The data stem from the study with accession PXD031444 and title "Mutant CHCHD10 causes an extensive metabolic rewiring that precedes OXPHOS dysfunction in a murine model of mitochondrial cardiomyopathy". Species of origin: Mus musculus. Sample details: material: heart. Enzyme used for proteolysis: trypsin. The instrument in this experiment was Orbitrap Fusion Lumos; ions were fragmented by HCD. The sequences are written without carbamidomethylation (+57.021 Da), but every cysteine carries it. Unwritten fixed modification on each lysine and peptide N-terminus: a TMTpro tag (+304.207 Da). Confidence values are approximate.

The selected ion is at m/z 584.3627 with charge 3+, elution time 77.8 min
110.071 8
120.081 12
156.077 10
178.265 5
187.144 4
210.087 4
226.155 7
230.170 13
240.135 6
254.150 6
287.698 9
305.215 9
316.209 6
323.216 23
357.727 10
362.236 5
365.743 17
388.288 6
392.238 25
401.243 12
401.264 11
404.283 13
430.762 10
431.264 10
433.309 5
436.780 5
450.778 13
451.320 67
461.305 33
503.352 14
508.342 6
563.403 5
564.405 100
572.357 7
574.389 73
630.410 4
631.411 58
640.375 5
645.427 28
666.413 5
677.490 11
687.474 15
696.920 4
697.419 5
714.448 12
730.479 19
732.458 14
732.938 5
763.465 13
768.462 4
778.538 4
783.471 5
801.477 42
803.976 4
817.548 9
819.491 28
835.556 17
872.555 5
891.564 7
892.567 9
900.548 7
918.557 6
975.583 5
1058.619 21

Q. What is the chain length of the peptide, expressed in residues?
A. Residues: 12.

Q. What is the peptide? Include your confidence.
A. GVLLFGPPGTGK
Certainty: 0.99
Lower-ranked matches: nothing close

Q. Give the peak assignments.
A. b3 574.39; y1 451.32; b2 461.31; b4 687.47; y5 763.47; imm. F 120.08; int(LLFG) 431.26; y6++ 430.76; whole tag 305.22; b6 891.56; y2 508.34; b1 362.24; y4 666.41; a2 433.31

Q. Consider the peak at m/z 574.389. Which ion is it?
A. Ion b3 is the peak at m/z 574.389: the first 3 residues (GVL), charge 1+.